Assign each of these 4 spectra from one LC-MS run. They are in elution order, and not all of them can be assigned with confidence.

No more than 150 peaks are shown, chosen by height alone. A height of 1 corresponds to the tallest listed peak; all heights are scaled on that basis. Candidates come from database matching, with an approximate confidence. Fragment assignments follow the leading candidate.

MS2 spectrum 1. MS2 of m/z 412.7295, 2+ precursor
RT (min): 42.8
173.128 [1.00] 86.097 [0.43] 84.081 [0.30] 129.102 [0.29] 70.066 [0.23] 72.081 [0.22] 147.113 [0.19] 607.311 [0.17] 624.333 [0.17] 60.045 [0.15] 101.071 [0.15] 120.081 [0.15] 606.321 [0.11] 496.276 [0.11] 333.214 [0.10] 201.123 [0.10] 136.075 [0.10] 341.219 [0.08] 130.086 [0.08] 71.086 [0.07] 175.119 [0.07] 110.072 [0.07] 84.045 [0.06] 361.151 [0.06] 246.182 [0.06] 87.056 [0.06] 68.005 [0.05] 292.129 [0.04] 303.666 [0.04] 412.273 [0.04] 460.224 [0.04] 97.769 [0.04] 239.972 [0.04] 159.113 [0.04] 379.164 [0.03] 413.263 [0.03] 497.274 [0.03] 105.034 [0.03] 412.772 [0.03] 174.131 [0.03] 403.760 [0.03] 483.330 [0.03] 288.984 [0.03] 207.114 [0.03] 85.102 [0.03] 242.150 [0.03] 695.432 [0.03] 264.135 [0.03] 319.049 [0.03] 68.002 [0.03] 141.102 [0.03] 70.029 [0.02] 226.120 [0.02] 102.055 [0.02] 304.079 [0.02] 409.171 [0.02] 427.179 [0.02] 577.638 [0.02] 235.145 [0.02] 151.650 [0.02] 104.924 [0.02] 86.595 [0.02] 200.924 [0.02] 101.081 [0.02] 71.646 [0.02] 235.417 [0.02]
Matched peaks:
- y1 +K, 147.113
- y2 +V, 246.182
- y3 +S, 333.214
- y4 +Y, 496.276
- y5 +Q, 624.333
- b2 +SL, 201.123
- y1-H2O, 129.102
- y1-NH3, 130.086
- y5-H2O, 606.321
- y5-NH3, 607.311
- y5-H2O^2+, 303.666
- a1, 60.045
- a2, 173.128
- LQ internal, 242.150
- QY-CO internal, 264.135
- QY internal, 292.129
- QYS-H2O internal, 361.151
- QYS internal, 379.164
- immonium V, 72.081
- immonium Q-NH3, 84.045
- immonium K-NH3, 84.081
- immonium L/I, 86.097
- immonium Q, 101.071
- immonium Y, 136.075
- a2 isotope, 174.131
- y4 isotope, 497.274
Peptide: SLQYSVK
P(correct): 0.85
Next best: other 0.15
Modified residues: none; Monoisotopic mass: 823.4440 Da; Precursor error: +0.6 ppm; Stretches of unproven order: S1-L2

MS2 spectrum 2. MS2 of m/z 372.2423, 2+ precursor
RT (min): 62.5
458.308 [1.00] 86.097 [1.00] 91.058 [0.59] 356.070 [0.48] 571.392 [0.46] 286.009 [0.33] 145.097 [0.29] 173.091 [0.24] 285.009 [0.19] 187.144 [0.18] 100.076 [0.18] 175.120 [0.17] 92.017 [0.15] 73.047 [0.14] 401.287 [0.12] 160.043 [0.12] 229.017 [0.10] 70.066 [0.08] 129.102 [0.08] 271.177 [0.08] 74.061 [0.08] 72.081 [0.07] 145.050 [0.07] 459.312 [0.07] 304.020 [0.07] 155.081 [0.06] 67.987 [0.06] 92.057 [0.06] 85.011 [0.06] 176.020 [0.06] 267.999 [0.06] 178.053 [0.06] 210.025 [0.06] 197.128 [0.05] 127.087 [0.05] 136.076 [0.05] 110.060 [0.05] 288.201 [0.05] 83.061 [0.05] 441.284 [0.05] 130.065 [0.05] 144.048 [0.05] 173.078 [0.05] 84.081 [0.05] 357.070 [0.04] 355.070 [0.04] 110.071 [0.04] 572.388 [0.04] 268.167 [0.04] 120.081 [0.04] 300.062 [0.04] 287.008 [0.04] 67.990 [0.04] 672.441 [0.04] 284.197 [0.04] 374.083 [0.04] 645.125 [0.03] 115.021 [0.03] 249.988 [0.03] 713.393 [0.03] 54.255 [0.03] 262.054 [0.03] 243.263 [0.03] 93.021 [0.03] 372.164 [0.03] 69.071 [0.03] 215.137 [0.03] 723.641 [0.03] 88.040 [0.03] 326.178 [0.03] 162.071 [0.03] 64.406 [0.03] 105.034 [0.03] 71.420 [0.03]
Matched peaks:
- y1 +R, 175.120
- y2 +L, 288.201
- y3 +L, 401.287
- y5 +VA, 571.392
- y6 +T, 672.441
- b2 +AT, 173.091
- y2-NH3, 271.177
- b2-H2O, 155.081
- a2, 145.097
- VAL internal, 284.197
- immonium V, 72.081
- immonium T, 74.061
- immonium L/I, 86.097
Peptide: ATVALLR
P(correct): 0.60
Next best: other 0.40

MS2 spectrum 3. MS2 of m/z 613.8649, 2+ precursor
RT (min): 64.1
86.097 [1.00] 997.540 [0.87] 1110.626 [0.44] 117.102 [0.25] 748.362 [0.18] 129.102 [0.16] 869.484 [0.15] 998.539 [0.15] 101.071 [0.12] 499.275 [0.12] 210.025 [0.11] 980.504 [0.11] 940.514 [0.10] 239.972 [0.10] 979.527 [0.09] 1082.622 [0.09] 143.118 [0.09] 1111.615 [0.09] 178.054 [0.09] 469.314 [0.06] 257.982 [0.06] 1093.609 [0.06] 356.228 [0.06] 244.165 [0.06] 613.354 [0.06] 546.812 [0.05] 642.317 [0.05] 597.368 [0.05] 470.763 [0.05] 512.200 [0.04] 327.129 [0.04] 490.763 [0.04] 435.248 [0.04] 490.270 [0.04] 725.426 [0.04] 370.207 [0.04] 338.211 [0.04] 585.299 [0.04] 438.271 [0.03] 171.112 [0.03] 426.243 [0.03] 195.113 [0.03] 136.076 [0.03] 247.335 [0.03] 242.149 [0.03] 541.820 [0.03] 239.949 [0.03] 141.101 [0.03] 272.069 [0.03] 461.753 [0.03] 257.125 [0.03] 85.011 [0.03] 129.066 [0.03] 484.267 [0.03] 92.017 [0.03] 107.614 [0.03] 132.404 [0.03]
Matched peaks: -
Peptide: none found

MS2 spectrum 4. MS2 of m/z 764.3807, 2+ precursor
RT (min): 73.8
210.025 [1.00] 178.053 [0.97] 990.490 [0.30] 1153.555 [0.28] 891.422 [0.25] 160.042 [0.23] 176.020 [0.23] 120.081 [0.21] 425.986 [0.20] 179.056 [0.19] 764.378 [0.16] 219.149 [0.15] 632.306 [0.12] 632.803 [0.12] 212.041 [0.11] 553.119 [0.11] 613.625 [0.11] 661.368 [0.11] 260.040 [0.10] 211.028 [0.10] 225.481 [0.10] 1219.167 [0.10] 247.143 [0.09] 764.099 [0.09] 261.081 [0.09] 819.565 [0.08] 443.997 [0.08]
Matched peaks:
- y5, 661.368
- y7 +DD, 891.422
- y8 +V, 990.490
- y9 +Y, 1153.555
- b2 +FV, 247.143
- y10-H2O^2+, 632.306
- a2, 219.149
- p^2+, 764.378
- immonium F, 120.081
- y10-H2O^2+ isotope, 632.803
Peptide: FVQYVDDC(+57.02)VVKR
P(correct): 0.85
Next best: other 0.15
Modified residues: carbamidomethylation on C8; Monoisotopic mass: 1526.7551 Da; Precursor error: -5.4 ppm; Stretches of unproven order: F1-V2, C8-R12

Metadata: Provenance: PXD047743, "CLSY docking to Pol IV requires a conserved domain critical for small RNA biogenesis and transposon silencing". Species: Arabidopsis thaliana. Immunoprecipitation and mass spectrometry of Pol IV complexes from Arabidopsis flowers. NRPD1-3xFLAG variants (wild type, CYC to AAA, YPMF to AAAA) were expressed in nrpd1-3 mutants to test association with CLSY proteins. Non-transgenic wild type controls were used for CLSY IPs. Sample conditions: material: flowers, immunoprecipitated. The proteins had been digested by trypsin. Spectrometer: Q Exactive.